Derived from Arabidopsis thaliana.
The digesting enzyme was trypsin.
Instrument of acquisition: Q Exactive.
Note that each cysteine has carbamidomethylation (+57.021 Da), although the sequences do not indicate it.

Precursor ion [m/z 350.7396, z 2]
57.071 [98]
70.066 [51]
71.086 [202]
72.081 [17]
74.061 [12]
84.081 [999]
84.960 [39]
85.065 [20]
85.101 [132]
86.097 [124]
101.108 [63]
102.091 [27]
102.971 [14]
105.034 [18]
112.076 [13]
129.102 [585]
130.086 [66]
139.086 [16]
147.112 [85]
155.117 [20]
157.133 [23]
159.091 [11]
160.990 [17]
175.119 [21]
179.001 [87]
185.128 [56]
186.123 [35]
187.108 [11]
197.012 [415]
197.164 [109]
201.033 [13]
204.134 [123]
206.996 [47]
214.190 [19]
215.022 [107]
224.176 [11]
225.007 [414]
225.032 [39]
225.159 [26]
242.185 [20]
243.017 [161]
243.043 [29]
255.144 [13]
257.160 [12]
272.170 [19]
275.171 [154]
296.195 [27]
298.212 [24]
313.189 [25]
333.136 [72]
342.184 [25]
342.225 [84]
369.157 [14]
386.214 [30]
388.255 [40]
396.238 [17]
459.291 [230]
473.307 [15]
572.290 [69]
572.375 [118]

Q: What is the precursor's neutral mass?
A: Evaluating 2 × (m/z − 1.00728) gives 699.465 Da.

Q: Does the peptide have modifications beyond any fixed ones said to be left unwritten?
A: Negative.

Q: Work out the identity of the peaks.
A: imm(K-NH3) at 84.081; y1-H2O at 129.102; y5 at 459.291; y3 at 275.171; imm(L/I) at 86.097; y2 at 204.134; y6 at 572.375; y1 at 147.112; precursor-NH3++ at 342.225; y1-NH3 at 130.086; a1 at 101.108; y4 at 388.255; y2-H2O at 186.123; b3-NH3 at 296.195; b2-NH3 at 225.159; int(AIAG) at 313.189; int(IAI) at 298.212; b2 at 242.185; a2 at 214.190; y3-H2O at 257.160; b2-H2O at 224.176; y2-NH3 at 187.108

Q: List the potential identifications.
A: KIAIAGK
Match probability: 0.99

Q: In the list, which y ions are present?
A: y1, y2, y3, y4, y5 and y6.